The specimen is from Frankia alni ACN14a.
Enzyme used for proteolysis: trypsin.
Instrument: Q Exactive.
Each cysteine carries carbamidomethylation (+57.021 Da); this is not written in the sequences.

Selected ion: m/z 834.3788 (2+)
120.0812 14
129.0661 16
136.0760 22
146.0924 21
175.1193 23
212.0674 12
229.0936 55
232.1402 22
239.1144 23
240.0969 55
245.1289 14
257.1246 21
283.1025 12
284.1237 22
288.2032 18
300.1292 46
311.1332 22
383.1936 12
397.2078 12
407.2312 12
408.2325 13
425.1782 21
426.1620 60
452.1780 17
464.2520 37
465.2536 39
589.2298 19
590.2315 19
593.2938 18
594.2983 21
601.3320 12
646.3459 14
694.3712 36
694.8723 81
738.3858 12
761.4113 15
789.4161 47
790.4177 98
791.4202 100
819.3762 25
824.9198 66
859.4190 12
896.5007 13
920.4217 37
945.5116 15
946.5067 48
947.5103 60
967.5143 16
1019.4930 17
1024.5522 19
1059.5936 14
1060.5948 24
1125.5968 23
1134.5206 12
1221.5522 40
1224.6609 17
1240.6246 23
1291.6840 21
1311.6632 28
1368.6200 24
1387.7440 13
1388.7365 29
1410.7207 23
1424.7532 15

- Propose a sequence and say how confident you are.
    NNAFSDVTGTWQDGR - 90%

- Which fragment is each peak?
  immonium F 120.0812, y1+ 175.1193, b2-NH3+ 212.0674, b2+ 229.0936, y2+ 232.1402, b3-NH3+ 283.1025, b3+ 300.1292, y7+ 819.3762, y8+ 920.4217, y9+ 1019.4930, y10+ 1134.5206, y11+ 1221.5522, y12+ 1368.6200

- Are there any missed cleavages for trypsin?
  None present.

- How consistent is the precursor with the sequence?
  A theoretical m/z of 834.3741 puts the error at +5.7 ppm.